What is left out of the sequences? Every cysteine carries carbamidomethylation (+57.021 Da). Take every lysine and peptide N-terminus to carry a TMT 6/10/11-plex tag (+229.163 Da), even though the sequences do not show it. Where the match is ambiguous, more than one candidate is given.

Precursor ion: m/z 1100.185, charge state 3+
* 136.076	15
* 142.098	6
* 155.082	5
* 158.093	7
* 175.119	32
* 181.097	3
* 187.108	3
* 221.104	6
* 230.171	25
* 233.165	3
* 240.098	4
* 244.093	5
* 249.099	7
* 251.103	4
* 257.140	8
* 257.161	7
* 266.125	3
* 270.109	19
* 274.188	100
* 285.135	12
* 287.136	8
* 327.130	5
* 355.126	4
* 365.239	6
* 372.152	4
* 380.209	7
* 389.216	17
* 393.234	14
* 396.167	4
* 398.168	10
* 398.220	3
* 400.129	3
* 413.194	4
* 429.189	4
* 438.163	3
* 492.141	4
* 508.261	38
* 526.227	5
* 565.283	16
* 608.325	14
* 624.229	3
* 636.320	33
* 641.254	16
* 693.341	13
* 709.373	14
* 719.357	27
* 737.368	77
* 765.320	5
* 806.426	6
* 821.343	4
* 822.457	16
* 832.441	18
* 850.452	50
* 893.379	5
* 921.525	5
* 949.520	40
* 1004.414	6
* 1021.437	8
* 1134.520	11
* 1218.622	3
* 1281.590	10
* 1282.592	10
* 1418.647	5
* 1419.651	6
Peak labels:
ion	m/z
y(1) +R	175.119
y(2) +V	274.188
y(3) +D	389.216
y(6) +CTD	765.320
y(7) +Q	893.379
y(8) +Q	1021.437
y(9) +I	1134.520
y(10) +F	1281.590
y(11) +H	1418.647
b(1) +Y	393.234
b(2) +D	508.261
b(3) +G	565.283
b(4) +A	636.320
b(5) +T	737.368
b(6) +I	850.452
b(7) +V	949.520
b(10) +PGD	1218.622
y(1)-NH3	158.093
y(2)-NH3	257.161
y(8)-NH3	1004.414
b(5)-H2O	719.357
b(6)-H2O	832.441
a(1)	365.239
a(4)	608.325
a(5)	709.373
a(6)	822.457
a(7)	921.525
int. PG	155.082
int. DQ	244.093
int. HF-CO	257.140
int. QH	266.125
int. PGD	270.109
int. HF	285.135
int. DQGA	372.152
int. PGDQ	398.168
int. HFI	398.220
int. QHF	413.194
int. YQH	429.189
int. CTDD	492.141
int. PGDQGA	526.227
Y immonium	136.076
intact tag	230.171
y(10) iso1	1282.592
y(11) iso1	1419.651
Potential peptides: {"YDGATIVPGDQGADYQHFIQQCTDDVR": 0.99}
Modified residues: only the fixed ones
Formula: C139[13C]4H213N38[15N]O49S
Intensity explained: 87%
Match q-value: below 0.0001
Protein match: Coactosin-like protein (Cotl1, Q9CQI6)
Residues: 31-57
Observed mass: 3297.533 Da

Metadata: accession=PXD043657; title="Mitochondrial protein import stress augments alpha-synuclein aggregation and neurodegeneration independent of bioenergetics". Sample: Mus musculus. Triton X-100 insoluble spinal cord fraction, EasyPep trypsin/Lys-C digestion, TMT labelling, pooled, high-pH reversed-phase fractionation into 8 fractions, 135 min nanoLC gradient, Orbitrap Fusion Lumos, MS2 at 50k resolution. Recorded for this sample: material: spinal cord, Triton X-100 insoluble fraction; extract: 0.5% Triton X-100 insoluble fraction. The protease here was trypsin. The mass spectrometer was Orbitrap Fusion Lumos.